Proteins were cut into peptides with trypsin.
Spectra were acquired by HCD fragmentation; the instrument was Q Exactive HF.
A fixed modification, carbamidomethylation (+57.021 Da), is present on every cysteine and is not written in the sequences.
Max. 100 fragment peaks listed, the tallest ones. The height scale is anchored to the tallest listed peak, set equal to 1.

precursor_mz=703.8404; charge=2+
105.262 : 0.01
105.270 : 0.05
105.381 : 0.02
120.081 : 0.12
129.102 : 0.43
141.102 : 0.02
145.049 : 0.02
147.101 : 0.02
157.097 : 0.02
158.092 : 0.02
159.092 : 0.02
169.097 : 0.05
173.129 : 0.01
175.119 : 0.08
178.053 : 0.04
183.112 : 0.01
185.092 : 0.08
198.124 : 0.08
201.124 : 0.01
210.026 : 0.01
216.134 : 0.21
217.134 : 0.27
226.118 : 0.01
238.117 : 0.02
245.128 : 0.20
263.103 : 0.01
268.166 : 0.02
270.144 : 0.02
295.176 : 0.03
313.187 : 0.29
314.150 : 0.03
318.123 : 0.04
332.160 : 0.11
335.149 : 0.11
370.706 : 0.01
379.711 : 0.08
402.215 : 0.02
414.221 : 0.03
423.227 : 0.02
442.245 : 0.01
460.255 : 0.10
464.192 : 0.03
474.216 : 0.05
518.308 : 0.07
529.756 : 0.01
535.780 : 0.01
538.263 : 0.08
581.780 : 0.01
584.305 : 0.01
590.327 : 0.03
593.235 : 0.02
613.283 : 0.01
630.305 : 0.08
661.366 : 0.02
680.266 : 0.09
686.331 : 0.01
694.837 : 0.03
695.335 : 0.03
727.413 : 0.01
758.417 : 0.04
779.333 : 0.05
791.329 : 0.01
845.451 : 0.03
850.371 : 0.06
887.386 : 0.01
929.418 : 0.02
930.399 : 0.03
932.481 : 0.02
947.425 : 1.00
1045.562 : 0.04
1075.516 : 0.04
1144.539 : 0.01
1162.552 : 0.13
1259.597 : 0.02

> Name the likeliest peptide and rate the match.
FPSKPAVSEECR
ID confidence: high, 99%

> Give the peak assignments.
947.425 y8
313.187 internal-PSK
217.134 a2
216.134 internal-SK
245.128 b2
1162.552 y10
120.081 immonium F
335.149 y2
332.160 b3
460.255 b4
680.266 y5
630.305 y11(2+)
198.124 internal-SK-H2O
185.092 internal-PS
175.119 y1
538.263 y9(2+)
850.371 y7
779.333 y6
474.216 y8(2+)
169.097 internal-PA
1075.516 y9
318.123 y2-NH3
314.150 b3-H2O
464.192 y3
930.399 y8-NH3
295.176 internal-PSK-H2O
695.335 parent-H2O(2+) 13C
694.837 parent-H2O(2+)
141.102 internal-PA-CO
157.097 internal-PS-CO
929.418 y8-H2O
268.166 internal-PAV
593.235 y4
1259.597 y11
158.092 y1-NH3
442.245 b4-H2O
613.283 internal-PAVSEE
727.413 b7
1144.539 y10-H2O
581.780 y10(2+)